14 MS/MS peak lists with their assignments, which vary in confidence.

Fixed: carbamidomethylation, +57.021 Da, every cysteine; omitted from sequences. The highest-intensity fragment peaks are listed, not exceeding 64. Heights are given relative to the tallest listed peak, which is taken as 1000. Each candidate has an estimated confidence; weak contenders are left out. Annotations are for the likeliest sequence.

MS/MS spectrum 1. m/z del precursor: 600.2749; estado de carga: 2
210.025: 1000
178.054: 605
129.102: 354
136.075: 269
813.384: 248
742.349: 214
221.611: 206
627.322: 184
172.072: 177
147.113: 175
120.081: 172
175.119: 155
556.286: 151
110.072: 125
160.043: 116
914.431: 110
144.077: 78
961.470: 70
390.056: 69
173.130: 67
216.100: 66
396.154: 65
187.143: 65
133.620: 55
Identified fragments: 175.119 (y1), 556.286 (y4), 627.322 (y5), 742.349 (y6), 813.384 (y7), 914.431 (y8), 172.072 (b2), 144.077 (a2), 120.081 (imm F), 136.075 (imm Y)
Ranked matches: {"NGNTADAAYFR": 0.99}
Share of listed intensity explained: 37%; Bond coverage: 7 of 10; Residues whose order the peaks leave open: N1-G2, A8-F10

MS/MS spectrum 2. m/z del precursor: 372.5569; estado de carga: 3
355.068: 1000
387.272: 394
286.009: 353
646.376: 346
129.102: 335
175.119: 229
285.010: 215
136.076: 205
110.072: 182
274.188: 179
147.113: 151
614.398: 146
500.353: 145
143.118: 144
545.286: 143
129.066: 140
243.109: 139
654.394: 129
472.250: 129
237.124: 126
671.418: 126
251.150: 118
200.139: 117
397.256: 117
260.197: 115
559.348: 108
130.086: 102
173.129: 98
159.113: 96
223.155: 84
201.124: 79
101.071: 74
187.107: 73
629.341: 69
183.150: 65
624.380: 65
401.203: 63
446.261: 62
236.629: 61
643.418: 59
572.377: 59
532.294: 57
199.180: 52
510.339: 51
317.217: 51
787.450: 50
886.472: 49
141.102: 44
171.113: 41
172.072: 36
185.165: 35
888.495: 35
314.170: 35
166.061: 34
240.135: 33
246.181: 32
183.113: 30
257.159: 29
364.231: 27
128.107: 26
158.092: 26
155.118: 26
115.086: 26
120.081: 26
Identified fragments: 147.113 (y1), 260.197 (y2), 397.256 (y3), 510.339 (y4), 624.380 (y5), 787.450 (y6), 888.495 (y7), 129.102 (y1-H2O), 130.086 (y1-NH3), 110.072 (imm H), 136.076 (imm Y)
Ranked matches: {"KVTYNIHIK": 0.90}
Share of listed intensity explained: 19%; Bond coverage: 7 of 8; Residues whose order the peaks leave open: K1-V2

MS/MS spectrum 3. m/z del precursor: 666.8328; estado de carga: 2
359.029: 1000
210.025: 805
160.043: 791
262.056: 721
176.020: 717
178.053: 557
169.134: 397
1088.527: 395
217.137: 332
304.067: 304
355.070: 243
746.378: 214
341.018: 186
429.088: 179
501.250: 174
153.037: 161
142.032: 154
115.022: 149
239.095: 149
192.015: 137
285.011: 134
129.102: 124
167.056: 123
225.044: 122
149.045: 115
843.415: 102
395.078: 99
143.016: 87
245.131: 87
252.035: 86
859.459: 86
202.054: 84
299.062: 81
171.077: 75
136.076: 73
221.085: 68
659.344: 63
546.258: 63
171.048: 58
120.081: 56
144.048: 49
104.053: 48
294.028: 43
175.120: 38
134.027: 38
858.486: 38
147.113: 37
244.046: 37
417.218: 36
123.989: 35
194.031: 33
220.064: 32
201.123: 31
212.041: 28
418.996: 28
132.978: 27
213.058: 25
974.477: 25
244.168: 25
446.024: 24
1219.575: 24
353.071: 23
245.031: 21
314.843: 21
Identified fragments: 175.120 (y1), 417.218 (y3), 546.258 (y4), 659.344 (y5), 746.378 (y6), 859.459 (y7), 974.477 (y8), 1088.527 (y10), 1219.575 (y11), 245.131 (b2), 217.137 (a2), 104.053 (imm M)
Ranked matches: {"LMGGDLSLENQR": 0.90}
Share of listed intensity explained: 14%; Bond coverage: 9 of 11; Residues whose order the peaks leave open: N10-Q11

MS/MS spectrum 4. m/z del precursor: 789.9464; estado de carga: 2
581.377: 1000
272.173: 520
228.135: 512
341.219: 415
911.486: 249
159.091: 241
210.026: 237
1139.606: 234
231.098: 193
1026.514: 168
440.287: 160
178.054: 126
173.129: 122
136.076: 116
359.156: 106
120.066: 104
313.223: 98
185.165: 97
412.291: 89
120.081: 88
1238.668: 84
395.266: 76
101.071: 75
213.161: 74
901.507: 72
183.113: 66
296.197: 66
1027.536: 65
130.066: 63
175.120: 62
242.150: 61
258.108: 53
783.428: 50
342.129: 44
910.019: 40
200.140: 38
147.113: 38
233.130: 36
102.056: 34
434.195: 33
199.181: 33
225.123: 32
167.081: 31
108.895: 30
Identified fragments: 175.120 (y1), 272.173 (y2), 581.377 (y5), 783.428 (y7), 911.486 (y9), 1026.514 (y10), 1139.606 (y11), 1238.668 (y12), 228.135 (b3), 341.219 (b4), 440.287 (b5), 101.071 (a2), 200.140 (a3), 313.223 (a4), 412.291 (a5), 185.165 (VL-CO internal), 213.161 (VL internal)
Ranked matches: {"GAVLVLDGASDPLVPR": 0.99}
Share of listed intensity explained: 64%; Bond coverage: 9 of 15; Residues whose order the peaks leave open: G1-V3, G8-A9, S10-D11, P12-V14

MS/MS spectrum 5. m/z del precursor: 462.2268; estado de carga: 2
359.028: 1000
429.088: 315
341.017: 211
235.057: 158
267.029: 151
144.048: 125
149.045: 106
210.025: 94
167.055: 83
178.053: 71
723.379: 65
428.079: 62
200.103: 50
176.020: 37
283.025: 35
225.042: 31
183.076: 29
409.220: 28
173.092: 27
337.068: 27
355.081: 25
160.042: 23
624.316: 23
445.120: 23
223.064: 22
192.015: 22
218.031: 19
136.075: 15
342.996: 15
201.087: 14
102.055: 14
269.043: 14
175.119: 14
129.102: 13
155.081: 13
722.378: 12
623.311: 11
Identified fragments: 723.379 (y7), 201.087 (b2), 129.102 (y1-H2O), 183.076 (b2-H2O), 173.092 (a2), 102.055 (imm E)
Ranked matches: {"AEGFGSEVK": 0.60}

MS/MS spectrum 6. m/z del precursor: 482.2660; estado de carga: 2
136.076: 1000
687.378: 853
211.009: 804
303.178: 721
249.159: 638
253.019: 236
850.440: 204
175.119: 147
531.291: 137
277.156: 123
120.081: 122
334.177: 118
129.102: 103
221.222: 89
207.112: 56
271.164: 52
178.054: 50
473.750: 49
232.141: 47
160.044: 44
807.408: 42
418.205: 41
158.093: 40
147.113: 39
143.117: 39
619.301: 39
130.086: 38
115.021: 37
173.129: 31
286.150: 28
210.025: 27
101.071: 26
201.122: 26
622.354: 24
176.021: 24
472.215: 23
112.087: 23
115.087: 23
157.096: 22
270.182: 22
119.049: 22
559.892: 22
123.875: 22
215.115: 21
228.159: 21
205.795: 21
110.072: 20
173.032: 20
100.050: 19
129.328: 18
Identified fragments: 175.119 (y1), 303.178 (y2), 418.205 (y3), 531.291 (y4), 687.378 (y6), 850.440 (y7), 277.156 (b2), 334.177 (b3), 158.093 (y1-NH3), 286.150 (y2-NH3), 249.159 (a2), 473.750 (prec-NH3^2+), 129.102 (GV-CO internal), 157.096 (GV internal), 270.182 (GVL internal), 101.071 (imm Q), 112.087 (imm R-NH3), 136.076 (imm Y)
Ranked matches: {"LYGVLDQR": 0.99}
Share of listed intensity explained: 67%; Bond coverage: 7 of 7; Residues whose order the peaks leave open: none

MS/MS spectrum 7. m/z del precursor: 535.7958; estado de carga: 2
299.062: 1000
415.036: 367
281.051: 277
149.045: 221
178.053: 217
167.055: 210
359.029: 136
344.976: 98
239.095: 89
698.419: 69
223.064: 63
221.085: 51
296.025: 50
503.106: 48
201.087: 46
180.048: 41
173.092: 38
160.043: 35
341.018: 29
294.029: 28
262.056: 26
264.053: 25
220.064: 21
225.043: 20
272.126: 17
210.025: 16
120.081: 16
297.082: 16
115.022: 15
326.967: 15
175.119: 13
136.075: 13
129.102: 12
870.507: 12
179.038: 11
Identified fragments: 175.119 (y1), 698.419 (y6), 870.507 (y8), 201.087 (b2), 272.126 (b3), 173.092 (a2)
Ranked matches: {"AEATPALEIR": 0.90}
Share of listed intensity explained: 6%; Bond coverage: 4 of 9; Residues whose order the peaks leave open: A1-E2, P5-I9

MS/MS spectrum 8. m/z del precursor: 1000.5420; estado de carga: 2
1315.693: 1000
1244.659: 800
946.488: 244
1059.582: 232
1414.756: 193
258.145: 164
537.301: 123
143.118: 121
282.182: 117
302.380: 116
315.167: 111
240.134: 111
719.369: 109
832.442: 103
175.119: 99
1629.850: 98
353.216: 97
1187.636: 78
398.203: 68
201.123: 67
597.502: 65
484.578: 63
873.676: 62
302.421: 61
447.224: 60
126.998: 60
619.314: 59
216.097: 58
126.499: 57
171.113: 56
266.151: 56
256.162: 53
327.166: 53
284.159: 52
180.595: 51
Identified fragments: 175.119 (y1), 719.369 (y6), 832.442 (y7), 946.488 (y8), 1059.582 (y9), 1187.636 (y10), 1244.659 (y11), 1315.693 (y12), 1414.756 (y13), 1629.850 (y15), 171.113 (b2), 258.145 (b3), 240.134 (b3-H2O), 353.216 (b4-H2O), 143.118 (a2), 201.123 (LS internal), 216.097 (SQ internal), 315.167 (SQV internal)
Ranked matches: {"GLSLSQVAGQLNLTENSLR": 0.99}
Share of listed intensity explained: 76%; Bond coverage: 12 of 18; Residues whose order the peaks leave open: G1-L2, S5-Q6, T14-L18

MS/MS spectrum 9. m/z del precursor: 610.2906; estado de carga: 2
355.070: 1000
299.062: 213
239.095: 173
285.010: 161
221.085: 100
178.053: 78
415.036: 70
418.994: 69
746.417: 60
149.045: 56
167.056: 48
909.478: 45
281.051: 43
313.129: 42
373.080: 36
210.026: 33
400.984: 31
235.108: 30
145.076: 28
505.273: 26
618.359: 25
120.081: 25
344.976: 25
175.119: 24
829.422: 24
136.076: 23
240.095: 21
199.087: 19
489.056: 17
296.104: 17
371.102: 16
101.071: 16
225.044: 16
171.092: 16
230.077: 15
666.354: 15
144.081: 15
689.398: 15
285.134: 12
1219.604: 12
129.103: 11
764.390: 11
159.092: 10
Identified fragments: 175.119 (y1), 666.354 (y5), 829.422 (y6), 235.108 (a2), 101.071 (imm Q), 120.081 (imm F), 136.076 (imm Y)
Ranked matches: {"DFQYYNTLR": 0.90}
Share of listed intensity explained: 6%; Bond coverage: 3 of 8; Residues whose order the peaks leave open: D1-Q3, Y5-L8

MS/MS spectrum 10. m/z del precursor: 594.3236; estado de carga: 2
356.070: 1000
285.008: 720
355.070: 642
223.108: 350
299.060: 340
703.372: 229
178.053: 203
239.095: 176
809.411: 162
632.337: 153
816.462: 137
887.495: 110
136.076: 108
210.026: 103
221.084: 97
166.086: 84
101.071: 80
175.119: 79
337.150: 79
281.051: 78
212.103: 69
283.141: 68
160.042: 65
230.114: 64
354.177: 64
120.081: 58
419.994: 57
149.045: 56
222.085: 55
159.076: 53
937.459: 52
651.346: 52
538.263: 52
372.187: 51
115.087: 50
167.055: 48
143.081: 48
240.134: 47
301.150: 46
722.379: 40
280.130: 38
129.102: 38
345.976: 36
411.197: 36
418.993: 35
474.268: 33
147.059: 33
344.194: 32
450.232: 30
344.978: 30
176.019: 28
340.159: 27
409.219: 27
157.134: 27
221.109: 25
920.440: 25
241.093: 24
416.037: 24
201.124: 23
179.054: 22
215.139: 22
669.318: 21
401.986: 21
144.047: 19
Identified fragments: 175.119 (y1), 474.268 (y4), 632.337 (y6), 703.372 (y7), 816.462 (y8), 887.495 (y9), 143.081 (b2), 230.114 (b3), 301.150 (b4), 372.187 (b5), 212.103 (b3-H2O), 283.141 (b4-H2O), 354.177 (b5-H2O), 115.087 (a2), 344.194 (a5)
Ranked matches: {"AASAALASAGLER": 0.99}
Share of listed intensity explained: 18%; Bond coverage: 8 of 12; Residues whose order the peaks leave open: S8-A9, G10-E12

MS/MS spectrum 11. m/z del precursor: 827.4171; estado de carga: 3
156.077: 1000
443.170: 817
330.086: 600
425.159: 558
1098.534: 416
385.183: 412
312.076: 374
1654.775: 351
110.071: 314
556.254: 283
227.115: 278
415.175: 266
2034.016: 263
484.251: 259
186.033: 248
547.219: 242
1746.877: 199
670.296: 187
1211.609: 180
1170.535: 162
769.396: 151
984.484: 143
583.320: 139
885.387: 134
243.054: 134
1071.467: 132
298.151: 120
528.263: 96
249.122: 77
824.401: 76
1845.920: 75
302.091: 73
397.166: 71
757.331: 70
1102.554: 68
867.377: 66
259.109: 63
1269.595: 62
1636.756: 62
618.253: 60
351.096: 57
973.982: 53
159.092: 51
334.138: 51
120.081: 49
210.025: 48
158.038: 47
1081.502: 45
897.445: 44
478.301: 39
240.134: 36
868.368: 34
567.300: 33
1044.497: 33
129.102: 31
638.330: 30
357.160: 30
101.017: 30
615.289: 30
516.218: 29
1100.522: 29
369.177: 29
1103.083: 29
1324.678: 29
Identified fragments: 824.401 (y14^2+), 1746.877 (y15), 1845.920 (y16), 973.982 (y17^2+), 2034.016 (y18), 1102.554 (y20^2+), 334.138 (b3), 259.109 (b2-H2O), 249.122 (a2), 120.081 (imm F)
Ranked matches: {"EFGLSTVVNQCNYRPVPISGSR": 0.90}
Share of listed intensity explained: 10%; Bond coverage: 7 of 21; Residues whose order the peaks leave open: E1-F2, N9-R22

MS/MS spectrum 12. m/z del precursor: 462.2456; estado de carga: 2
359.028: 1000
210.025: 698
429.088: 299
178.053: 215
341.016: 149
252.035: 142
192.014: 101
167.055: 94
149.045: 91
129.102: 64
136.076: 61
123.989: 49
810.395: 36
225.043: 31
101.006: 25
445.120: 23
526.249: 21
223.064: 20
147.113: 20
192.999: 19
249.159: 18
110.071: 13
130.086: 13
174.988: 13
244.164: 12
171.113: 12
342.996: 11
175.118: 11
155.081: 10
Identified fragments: 147.113 (y1), 526.249 (y4), 810.395 (y7), 171.113 (b2), 129.102 (y1-H2O), 130.086 (y1-NH3), 136.076 (imm Y)
Ranked matches: {"LGVQYSEK": 0.90}
Share of listed intensity explained: 7%; Bond coverage: 4 of 7; Residues whose order the peaks leave open: V3-Q4, Y5-E7

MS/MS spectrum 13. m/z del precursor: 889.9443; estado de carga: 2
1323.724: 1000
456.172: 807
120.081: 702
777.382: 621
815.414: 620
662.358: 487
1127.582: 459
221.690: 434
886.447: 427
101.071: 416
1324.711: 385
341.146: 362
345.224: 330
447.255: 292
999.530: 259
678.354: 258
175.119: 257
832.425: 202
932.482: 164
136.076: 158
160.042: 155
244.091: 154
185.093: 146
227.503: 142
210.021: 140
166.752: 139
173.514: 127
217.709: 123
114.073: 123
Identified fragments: 175.119 (y1), 345.224 (y3), 678.354 (y6), 815.414 (y7), 886.447 (y8), 999.530 (y9), 1127.582 (y11), 1323.724 (y13), 662.358 (y13^2+), 832.425 (y16^2+), 341.146 (b3), 456.172 (b4), 185.093 (a2), 244.091 (QD internal), 101.071 (imm Q), 120.081 (imm F)
Ranked matches: {"DPQDPVGALAHAFDAVR": 0.99}
Share of listed intensity explained: 70%; Bond coverage: 10 of 16; Residues whose order the peaks leave open: P2-Q3, P5-V6, G7-A8, A12-D14, A15-V16

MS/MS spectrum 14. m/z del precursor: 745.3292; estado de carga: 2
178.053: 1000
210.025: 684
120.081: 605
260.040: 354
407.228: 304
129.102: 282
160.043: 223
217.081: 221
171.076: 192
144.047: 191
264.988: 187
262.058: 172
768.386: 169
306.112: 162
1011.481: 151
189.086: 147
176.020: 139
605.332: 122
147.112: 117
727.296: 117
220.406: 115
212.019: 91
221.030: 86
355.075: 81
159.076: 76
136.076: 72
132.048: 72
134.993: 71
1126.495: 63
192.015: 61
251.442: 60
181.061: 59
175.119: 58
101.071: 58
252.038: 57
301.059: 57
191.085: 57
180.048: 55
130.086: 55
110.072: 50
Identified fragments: 147.112 (y1), 407.228 (y3), 605.332 (y5), 768.386 (y6), 1011.481 (y9), 1126.495 (y10), 217.081 (b2), 129.102 (y1-H2O), 130.086 (y1-NH3), 189.086 (a2), 120.081 (imm F), 136.076 (imm Y)
Ranked matches: {"TDFDGADYPTPYK": 0.99}
Share of listed intensity explained: 34%; Bond coverage: 7 of 12; Residues whose order the peaks leave open: T1-D2, G5-D7, P9-T10, P11-Y12

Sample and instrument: The digestion used trypsin. Recorded on Orbitrap Fusion. The peak lists were processed by MaxQuant, which moves fragments of known charge to their 1+ m/z.